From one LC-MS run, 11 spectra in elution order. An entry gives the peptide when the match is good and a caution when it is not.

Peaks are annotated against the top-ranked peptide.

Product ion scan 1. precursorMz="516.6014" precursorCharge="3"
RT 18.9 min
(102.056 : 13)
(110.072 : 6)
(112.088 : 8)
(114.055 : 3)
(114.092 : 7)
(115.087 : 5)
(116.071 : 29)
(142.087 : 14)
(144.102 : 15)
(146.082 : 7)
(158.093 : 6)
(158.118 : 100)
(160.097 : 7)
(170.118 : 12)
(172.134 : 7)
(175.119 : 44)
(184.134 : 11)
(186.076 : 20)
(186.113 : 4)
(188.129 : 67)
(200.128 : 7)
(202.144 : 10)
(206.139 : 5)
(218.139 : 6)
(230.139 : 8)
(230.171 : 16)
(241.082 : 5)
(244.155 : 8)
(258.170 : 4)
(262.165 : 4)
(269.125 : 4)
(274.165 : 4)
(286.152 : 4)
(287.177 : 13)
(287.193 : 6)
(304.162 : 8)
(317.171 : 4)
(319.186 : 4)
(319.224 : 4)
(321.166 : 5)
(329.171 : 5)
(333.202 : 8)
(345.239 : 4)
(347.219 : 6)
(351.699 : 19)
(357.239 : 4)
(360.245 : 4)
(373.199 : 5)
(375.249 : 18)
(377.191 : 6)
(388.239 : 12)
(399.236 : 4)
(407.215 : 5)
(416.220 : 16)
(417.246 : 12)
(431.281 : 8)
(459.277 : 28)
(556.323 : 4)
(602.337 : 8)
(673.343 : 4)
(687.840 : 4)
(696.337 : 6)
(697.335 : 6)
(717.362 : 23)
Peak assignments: 175.119 = y(1) +R, 304.162 = y(2) +E, 417.246 = y(3) +L, 287.177 = y(4)++ +R, 351.699 = y(5)++ +E, 416.220 = y(6)++ +E, 287.193 = b(1) +(tmt)-G, 388.239 = b(2) +T, 459.277 = b(3) +A, 602.337 = b(4) +E(me), 717.362 = b(5) +D, 158.093 = y(1)-NH3, 286.152 = y(2)-H2O, 399.236 = y(3)-H2O, 556.323 = y(4)-NH3, 407.215 = y(6)-H2O++, 360.245 = a(2), 431.281 = a(3), 102.056 = imm. E, 112.088 = imm. R-NH3, 230.171 = cleaved tag
Candidate sequences:
1. (tmt)-GTAE(me)DEERLER (prob. 90%)

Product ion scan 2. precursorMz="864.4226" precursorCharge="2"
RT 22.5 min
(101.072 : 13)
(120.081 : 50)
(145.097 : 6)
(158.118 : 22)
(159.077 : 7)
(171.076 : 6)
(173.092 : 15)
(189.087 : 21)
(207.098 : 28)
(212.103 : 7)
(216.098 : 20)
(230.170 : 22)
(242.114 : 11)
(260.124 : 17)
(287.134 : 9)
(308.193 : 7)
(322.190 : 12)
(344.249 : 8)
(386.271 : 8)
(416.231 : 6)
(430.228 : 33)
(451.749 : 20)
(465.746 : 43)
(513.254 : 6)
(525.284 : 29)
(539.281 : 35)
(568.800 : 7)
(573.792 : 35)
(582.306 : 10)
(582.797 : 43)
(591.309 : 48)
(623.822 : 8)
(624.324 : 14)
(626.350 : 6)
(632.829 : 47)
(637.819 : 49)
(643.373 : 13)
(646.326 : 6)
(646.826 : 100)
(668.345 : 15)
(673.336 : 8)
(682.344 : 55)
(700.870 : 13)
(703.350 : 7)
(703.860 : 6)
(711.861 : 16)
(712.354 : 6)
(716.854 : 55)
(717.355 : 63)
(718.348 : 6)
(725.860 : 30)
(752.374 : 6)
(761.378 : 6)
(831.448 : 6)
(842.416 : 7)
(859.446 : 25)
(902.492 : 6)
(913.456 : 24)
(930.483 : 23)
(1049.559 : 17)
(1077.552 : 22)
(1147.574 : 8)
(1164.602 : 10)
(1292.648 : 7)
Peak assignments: 207.098 = y(2) +TS, 386.271 = b(1) +(tmt)-R, 643.373 = b(3) +QE, 859.446 = b(5) +SE, 930.483 = b(6) +A, 1077.552 = b(7) +F, 539.281 = b(7)++, 582.797 = b(8)++ +S, 1292.648 = b(9) +Q, 646.826 = b(9)++, 682.344 = b(10)++ +A, 725.860 = b(11)++ +S, 761.378 = b(12)++ +A, 189.087 = y(2)-H2O, 260.124 = y(3)-H2O, 626.350 = b(3)-NH3, 842.416 = b(5)-NH3, 913.456 = b(6)-NH3, 573.792 = b(8)-H2O++, 637.819 = b(9)-H2O++, 673.336 = b(10)-H2O++, 716.854 = b(11)-H2O++, 752.374 = b(12)-H2O++, 831.448 = a(5), 902.492 = a(6), 1049.559 = a(7), 145.097 = int(AT-CO), 159.077 = int(AS), 173.092 = int(AT), 216.098 = int(SQ), 287.134 = int(SQA), 101.072 = imm. Q, 120.081 = imm. F, 230.170 = cleaved tag, 717.355 = b(11)-H2O++ iso1
Candidate sequences:
1. (tmt)-RQESEAFSQASATS (prob. 99%)

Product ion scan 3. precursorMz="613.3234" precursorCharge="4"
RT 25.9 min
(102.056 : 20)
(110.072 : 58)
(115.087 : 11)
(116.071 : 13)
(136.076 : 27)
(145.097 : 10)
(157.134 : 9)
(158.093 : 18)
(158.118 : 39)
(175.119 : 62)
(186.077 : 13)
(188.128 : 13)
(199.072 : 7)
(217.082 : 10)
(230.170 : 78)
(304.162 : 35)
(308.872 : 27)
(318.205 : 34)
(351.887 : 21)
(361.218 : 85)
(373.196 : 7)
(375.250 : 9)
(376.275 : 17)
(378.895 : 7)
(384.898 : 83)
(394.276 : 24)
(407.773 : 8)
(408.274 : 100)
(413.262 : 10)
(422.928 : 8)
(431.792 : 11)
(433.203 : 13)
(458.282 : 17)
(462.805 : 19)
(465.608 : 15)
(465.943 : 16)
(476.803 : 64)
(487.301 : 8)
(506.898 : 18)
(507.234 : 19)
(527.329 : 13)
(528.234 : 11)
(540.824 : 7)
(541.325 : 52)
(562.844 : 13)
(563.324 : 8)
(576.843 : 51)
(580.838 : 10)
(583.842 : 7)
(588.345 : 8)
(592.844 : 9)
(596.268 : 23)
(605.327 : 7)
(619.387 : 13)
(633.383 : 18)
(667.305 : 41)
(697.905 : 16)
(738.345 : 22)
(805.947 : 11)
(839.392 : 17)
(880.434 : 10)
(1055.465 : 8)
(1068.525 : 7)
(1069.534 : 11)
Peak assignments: 175.119 = y(1) +R, 304.162 = y(2) +E, 433.203 = y(3) +E, 596.268 = y(4) +Y, 667.305 = y(5) +A, 738.345 = y(6) +A, 839.392 = y(7) +T, 1055.465 = y(9) +TD, 528.234 = y(9)++, 458.282 = b(1) +(tmt)-K(succ), 408.274 = b(2)++ +K(tmt), 476.803 = b(3)++ +H, 318.205 = b(3)+++, 541.325 = b(4)++ +E, 361.218 = b(4)+++, 576.843 = b(5)++ +A, 384.898 = b(5)+++, 633.383 = b(6)++ +I, 697.905 = b(7)++ +E, 465.608 = b(7)+++, 805.947 = b(9)++ +TD, 158.093 = y(1)-NH3, 199.072 = int(TD-H2O), 217.082 = int(TD), 102.056 = imm. E, 110.072 = imm. H, 136.076 = imm. Y, 230.170 = cleaved tag, 465.943 = b(7)+++ iso1
Candidate sequences:
1. (tmt)-K(succ)K(tmt)HEAIETDTAAYEER picked at isotope +1 (prob. 90%)

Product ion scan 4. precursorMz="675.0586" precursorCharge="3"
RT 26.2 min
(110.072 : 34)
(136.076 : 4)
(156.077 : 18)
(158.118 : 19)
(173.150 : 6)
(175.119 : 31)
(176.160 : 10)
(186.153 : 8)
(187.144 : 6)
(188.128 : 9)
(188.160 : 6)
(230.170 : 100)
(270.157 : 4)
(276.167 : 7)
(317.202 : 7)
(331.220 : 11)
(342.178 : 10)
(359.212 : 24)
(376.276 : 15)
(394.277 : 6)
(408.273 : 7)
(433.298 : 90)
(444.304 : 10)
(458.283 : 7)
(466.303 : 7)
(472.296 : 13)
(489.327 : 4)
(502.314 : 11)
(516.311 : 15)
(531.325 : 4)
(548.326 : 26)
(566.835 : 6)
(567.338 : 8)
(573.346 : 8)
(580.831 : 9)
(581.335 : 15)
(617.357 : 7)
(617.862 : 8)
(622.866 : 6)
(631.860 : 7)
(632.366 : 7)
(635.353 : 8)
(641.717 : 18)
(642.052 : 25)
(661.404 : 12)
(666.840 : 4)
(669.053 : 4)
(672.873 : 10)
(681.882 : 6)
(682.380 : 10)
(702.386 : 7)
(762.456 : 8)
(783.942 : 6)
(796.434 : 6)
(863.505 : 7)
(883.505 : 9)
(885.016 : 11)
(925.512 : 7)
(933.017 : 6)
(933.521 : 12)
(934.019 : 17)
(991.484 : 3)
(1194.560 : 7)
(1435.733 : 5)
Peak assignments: 376.276 = y(1) +K(tmt), 433.298 = y(2) +G, 548.326 = y(3) +D, 661.404 = y(4) +I, 762.456 = y(5) +T, 863.505 = y(6) +T, 458.283 = b(1) +(tmt)-K(succ), 408.273 = b(2)++ +K(tmt), 516.311 = b(4)++ +SE, 580.831 = b(5)++ +E, 681.882 = b(7)++ +TT, 672.873 = b(7)-H2O++, 669.053 = prec-H2O+++, 230.170 = cleaved tag, 682.380 = b(7)++ iso1
Candidate sequences:
1. (tmt)-K(succ)K(tmt)SEETTIDGK(tmt) (prob. 90%)

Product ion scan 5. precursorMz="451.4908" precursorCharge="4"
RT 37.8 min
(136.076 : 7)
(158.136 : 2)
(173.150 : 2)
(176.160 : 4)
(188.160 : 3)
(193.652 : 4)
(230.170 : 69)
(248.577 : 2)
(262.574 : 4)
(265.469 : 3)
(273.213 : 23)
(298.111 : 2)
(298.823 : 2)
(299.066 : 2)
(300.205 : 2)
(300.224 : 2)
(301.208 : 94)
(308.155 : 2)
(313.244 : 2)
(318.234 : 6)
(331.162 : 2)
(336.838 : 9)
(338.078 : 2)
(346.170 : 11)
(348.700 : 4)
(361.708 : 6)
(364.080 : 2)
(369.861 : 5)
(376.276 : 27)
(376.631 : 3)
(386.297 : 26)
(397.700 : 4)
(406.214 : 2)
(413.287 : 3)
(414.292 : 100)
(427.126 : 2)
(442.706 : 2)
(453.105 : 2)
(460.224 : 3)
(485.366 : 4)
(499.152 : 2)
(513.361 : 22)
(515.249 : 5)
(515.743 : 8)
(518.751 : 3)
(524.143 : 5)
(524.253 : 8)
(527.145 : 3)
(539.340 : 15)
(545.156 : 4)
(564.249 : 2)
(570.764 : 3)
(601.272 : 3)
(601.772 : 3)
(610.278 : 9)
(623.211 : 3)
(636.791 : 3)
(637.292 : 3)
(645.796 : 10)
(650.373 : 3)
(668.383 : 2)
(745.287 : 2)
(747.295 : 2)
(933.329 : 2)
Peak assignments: -
Candidate sequences: no reliable match

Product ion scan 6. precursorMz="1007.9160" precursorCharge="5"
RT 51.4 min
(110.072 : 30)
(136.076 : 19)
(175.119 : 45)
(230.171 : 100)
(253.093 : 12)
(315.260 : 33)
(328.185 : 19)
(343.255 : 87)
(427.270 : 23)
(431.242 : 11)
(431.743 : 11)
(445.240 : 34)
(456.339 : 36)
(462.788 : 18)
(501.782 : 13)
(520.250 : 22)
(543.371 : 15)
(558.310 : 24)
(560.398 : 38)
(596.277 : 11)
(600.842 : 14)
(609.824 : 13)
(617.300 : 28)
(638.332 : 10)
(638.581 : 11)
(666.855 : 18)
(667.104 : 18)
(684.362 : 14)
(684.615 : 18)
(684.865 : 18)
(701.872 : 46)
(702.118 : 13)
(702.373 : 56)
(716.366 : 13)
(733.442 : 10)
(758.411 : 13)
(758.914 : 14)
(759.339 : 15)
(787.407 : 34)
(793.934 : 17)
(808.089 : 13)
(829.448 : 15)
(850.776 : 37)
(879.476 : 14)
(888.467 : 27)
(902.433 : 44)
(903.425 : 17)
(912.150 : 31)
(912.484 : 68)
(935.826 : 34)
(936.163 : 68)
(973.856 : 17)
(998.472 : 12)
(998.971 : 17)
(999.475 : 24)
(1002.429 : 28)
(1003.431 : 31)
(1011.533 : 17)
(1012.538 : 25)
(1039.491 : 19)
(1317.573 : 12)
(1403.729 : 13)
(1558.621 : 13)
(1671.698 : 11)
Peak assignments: 175.119 = y(1) +R, 617.300 = y(5), 716.366 = y(6) +V, 787.407 = y(7) +A, 902.433 = y(8) +D, 1039.491 = y(9) +H, 520.250 = y(9)++, 1317.573 = y(11) +DY, 596.277 = y(15)+++, 427.270 = b(3)++ +(tmt)-K(tmt)HE, 462.788 = b(4)++ +A, 600.842 = b(6)++ +FE, 701.872 = b(8)++ +SD, 758.411 = b(9)++ +L, 793.934 = b(10)++ +A, 829.448 = b(11)++ +A, 808.089 = b(17)+++, 850.776 = b(18)+++ +Q, 888.467 = b(19)+++ +I, 912.150 = b(20)+++ +A, 935.826 = b(21)+++ +A, 110.072 = imm. H, 136.076 = imm. Y, 230.171 = cleaved tag, 702.373 = b(8)++ iso1, 758.914 = b(9)++ iso1, 912.484 = b(20)+++ iso1, 936.163 = b(21)+++ iso1
Candidate sequences:
1. (tmt)-K(tmt)HEAFESDLAAHQDRVEQIAAIAQELNELDYHDAVNVNDR picked at isotope +3 (prob. 85%)
2. (tmt)-K(tmt)HEAFESDLAAHQ(deam)DRVEQIAAIAQELNELDYHDAVNVNDR picked at isotope +2 (prob. 5%)
3. (tmt)-K(tmt)HEAFESDLAAHQDRVEQ(deam)IAAIAQELNELDYHDAVNVNDR picked at isotope +2 (prob. 5%)

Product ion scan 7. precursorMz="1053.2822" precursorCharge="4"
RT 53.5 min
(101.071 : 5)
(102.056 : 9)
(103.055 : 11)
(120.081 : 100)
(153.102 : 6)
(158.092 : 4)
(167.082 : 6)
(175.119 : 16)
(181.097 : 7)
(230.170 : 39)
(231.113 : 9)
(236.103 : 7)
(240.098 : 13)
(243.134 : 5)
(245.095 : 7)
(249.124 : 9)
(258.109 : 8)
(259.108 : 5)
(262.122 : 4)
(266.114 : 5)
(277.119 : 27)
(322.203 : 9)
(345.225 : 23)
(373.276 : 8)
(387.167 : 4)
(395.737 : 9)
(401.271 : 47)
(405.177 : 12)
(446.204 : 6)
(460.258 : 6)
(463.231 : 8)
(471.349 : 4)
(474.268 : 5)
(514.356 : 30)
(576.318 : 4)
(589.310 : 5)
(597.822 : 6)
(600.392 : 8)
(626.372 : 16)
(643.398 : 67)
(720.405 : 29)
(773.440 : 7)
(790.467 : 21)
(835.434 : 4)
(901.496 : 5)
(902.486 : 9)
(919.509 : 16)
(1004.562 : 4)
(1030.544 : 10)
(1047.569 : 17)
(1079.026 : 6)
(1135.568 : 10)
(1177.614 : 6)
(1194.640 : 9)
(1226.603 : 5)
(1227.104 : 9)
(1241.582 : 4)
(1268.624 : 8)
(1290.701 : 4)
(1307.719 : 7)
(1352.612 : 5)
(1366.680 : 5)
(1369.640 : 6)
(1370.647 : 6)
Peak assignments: 175.119 = y(1) +R, 345.225 = y(3) +GL, 474.268 = y(4) +E, 720.405 = y(6) +FV, 835.434 = y(7) +D, 1241.582 = y(11), 1369.640 = y(12) +Q, 1079.026 = y(17)++, 1135.568 = y(18)++ +I, 158.092 = y(1)-NH3, 1352.612 = y(12)-NH3, 1226.603 = y(20)-NH3++, 387.167 = int(FEQ-H2O), 405.177 = int(FEQ), 101.071 = imm. Q, 102.056 = imm. E, 120.081 = imm. F, 230.170 = cleaved tag, 1227.104 = y(20)-NH3++ iso1, 1370.647 = y(12) iso1
Candidate sequences:
1. (tmt)-K(succ)IEFEQFLPMM(ox)QAISNNK(tmt)DQGGYEDFVEGLR picked at isotope +2 (prob. 20%)
2. (tmt)-K(succ)IEFEQFLPM(ox)MQAISNNK(tmt)DQGGYEDFVEGLR picked at isotope +2 (prob. 20%)
3. something unlisted (prob. 60%)

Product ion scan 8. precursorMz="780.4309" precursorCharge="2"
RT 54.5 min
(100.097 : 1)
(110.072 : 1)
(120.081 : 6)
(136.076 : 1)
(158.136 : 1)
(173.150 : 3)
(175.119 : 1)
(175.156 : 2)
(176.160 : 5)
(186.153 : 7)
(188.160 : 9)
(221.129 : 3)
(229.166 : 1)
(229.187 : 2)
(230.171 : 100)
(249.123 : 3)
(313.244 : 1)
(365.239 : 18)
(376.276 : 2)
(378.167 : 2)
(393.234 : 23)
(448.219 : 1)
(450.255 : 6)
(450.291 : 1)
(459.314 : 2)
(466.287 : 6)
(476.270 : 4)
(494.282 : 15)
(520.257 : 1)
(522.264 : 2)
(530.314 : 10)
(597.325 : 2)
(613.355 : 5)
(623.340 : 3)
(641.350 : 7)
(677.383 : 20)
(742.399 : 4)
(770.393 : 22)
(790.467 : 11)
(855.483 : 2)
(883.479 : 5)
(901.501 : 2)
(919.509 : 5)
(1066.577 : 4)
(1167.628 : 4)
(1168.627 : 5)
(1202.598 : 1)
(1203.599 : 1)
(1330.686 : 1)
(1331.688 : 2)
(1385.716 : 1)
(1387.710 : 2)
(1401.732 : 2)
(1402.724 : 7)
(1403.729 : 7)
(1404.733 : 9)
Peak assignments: 376.276 = y(1) +K(tmt), 530.314 = y(3) +D(-h2o)G, 677.383 = y(4) +F, 790.467 = y(5) +I, 919.509 = y(6) +E, 1066.577 = y(7) +F, 1167.628 = y(8) +T, 393.234 = b(1) +(tmt)-Y, 494.282 = b(2) +T, 641.350 = b(3) +F, 770.393 = b(4) +E, 883.479 = b(5) +I, 901.501 = y(6)-H2O, 476.270 = b(2)-H2O, 623.340 = b(3)-H2O, 365.239 = a(1), 466.287 = a(2), 613.355 = a(3), 742.399 = a(4), 855.483 = a(5), 221.129 = int(TF-CO), 249.123 = int(TF), 378.167 = int(TFE), 120.081 = imm. F, 136.076 = imm. Y, 230.171 = cleaved tag, 1168.627 = y(8) iso1
Candidate sequences:
1. (tmt)-YTFEIFD(-h2o)GK(tmt) (prob. 90%)

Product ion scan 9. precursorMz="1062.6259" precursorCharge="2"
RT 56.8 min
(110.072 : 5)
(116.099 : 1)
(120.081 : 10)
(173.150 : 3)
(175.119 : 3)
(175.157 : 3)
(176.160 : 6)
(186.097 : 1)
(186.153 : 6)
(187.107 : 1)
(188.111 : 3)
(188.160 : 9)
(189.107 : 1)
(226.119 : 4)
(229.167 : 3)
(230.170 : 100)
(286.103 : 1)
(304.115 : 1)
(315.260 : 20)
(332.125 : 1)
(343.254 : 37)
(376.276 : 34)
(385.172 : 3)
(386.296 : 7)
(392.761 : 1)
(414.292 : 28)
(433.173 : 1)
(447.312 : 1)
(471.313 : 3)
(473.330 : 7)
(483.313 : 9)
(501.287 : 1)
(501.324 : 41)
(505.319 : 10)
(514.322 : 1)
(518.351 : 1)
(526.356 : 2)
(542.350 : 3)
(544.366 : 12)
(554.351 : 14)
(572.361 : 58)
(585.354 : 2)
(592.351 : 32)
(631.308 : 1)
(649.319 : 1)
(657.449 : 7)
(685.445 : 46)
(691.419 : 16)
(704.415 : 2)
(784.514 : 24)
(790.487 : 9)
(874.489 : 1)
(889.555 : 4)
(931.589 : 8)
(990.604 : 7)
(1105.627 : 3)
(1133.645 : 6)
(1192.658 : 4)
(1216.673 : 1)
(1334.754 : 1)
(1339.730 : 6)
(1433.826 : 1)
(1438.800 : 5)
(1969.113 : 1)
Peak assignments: 376.276 = y(1) +K(tmt), 505.319 = y(2) +E, 592.351 = y(3) +S, 691.419 = y(4) +V, 790.487 = y(5) +V, 889.555 = y(6) +V, 990.604 = y(7) +T, 1105.627 = y(8) +D, 1192.658 = y(9) +S, 1339.730 = y(10) +F, 1438.800 = y(11) +V, 343.254 = b(1) +(tmt)-L, 414.292 = b(2) +A, 501.324 = b(3) +S, 572.361 = b(4) +A, 685.445 = b(5) +I, 784.514 = b(6) +V, 931.589 = b(7) +F, 1133.645 = b(9) +SD, 483.313 = b(3)-H2O, 554.351 = b(4)-H2O, 1216.673 = b(10)-H2O, 315.260 = a(1), 386.296 = a(2), 473.330 = a(3), 544.366 = a(4), 657.449 = a(5), 187.107 = int(VS), 286.103 = int(SDT-H2O), 304.115 = int(SDT), 120.081 = imm. F, 230.170 = cleaved tag
Candidate sequences:
1. (tmt)-LASAIVFSDTVVVSEK(tmt) picked at isotope +1 (prob. 99%)

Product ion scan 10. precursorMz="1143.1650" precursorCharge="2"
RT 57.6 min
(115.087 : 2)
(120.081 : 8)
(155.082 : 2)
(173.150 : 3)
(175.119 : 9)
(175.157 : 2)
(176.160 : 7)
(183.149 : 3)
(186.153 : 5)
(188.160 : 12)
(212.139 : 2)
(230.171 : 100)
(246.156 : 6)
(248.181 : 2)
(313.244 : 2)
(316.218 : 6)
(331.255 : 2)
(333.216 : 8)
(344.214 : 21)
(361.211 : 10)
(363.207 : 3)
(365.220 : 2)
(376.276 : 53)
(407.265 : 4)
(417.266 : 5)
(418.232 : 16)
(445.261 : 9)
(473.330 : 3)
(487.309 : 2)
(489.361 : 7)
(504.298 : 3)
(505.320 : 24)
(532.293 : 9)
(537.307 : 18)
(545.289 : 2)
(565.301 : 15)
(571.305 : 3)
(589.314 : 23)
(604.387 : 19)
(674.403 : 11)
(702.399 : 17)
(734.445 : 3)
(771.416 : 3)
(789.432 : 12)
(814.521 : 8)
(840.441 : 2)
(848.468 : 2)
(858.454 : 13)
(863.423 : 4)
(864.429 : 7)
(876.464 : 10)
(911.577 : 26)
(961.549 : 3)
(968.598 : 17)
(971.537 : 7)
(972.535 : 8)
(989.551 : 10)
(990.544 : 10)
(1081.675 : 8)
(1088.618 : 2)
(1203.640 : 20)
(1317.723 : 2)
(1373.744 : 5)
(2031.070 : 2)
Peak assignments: 376.276 = y(1) +K(tmt), 505.320 = y(2) +E, 604.387 = y(3) +V, 814.521 = y(5) +PL, 911.577 = y(6) +P, 968.598 = y(7) +G, 1081.675 = y(8) +L, 344.214 = b(1) +(tmt)-N, 445.261 = b(2) +T, 532.293 = b(3) +S, 589.314 = b(4) +G, 702.399 = b(5) +L, 789.432 = b(6) +S, 876.464 = b(7) +S, 989.551 = b(8) +L, 1088.618 = b(9) +V, 1203.640 = b(10) +D, 1373.744 = b(12) +LG, 487.309 = y(2)-H2O, 571.305 = b(4)-H2O, 771.416 = b(6)-H2O, 858.454 = b(7)-H2O, 971.537 = b(8)-H2O, 316.218 = a(1), 417.266 = a(2), 504.298 = a(3), 674.403 = a(5), 848.468 = a(7), 961.549 = a(8), 155.082 = int(GP), 365.220 = int(LGPP), 407.265 = int(PPLV), 230.171 = cleaved tag, 972.535 = b(8)-H2O iso1
Candidate sequences:
1. (tmt)-NTSGLSSLVDLGPPLVEK(tmt) picked at isotope +1 (prob. 99%)

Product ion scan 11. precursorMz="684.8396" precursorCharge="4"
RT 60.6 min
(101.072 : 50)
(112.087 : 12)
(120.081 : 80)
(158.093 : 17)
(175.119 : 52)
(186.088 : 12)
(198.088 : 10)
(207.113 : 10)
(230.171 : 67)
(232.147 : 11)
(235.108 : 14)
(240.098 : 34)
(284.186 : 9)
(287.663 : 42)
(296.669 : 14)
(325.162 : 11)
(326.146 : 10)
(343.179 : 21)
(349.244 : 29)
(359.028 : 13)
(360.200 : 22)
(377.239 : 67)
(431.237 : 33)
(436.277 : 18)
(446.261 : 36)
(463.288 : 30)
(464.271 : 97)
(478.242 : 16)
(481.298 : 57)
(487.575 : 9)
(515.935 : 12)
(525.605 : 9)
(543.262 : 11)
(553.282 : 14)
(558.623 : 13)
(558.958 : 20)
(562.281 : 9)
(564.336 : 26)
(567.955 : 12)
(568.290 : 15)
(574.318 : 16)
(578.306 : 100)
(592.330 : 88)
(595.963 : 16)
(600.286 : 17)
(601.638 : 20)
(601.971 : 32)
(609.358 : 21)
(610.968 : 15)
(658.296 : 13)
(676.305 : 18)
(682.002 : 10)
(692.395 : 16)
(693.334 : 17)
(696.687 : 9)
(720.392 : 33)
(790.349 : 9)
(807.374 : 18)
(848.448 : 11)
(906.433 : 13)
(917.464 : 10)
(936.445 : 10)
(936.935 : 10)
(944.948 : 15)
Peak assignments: 175.119 = y(1) +R, 360.200 = y(3) +GQ, 431.237 = y(4) +A, 578.306 = y(5) +F, 693.334 = y(6) +D, 807.374 = y(7) +N, 944.948 = y(16)++, 377.239 = b(1) +(tmt)-F, 464.271 = b(2) +S, 592.330 = b(3) +Q, 720.392 = b(4) +Q, 848.448 = b(5) +Q, 158.093 = y(1)-NH3, 676.305 = y(6)-NH3, 790.349 = y(7)-NH3, 446.261 = b(2)-H2O, 574.318 = b(3)-H2O, 917.464 = b(6)-H2O, 349.244 = a(1), 436.277 = a(2), 564.336 = a(3), 692.395 = a(4), 186.088 = int(GQ), 207.113 = int(SF-CO), 235.108 = int(SF), 101.072 = imm. Q, 112.087 = imm. R-NH3, 120.081 = imm. F, 230.171 = cleaved tag
Candidate sequences:
1. (tmt)-FSQQQSFVQLLQEVNDFAGQR with a calcium ion in place of two protons (+37.947 Da); the site is not settled (prob. 90%)

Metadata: The sample derives from Mus musculus. The sample: strain: C57BL/6 background; material: tibialis anterior muscle; health: mixed: healthy and Duchenne muscular dystrophy models; time: 80 weeks of age; multiplexed genotypes: wild type, mdx, mdx52 (3 mice each); fraction: IEF fraction 44. Proteolysis was carried out with trypsin. Instrument: Q Exactive (fragmentation by HCD).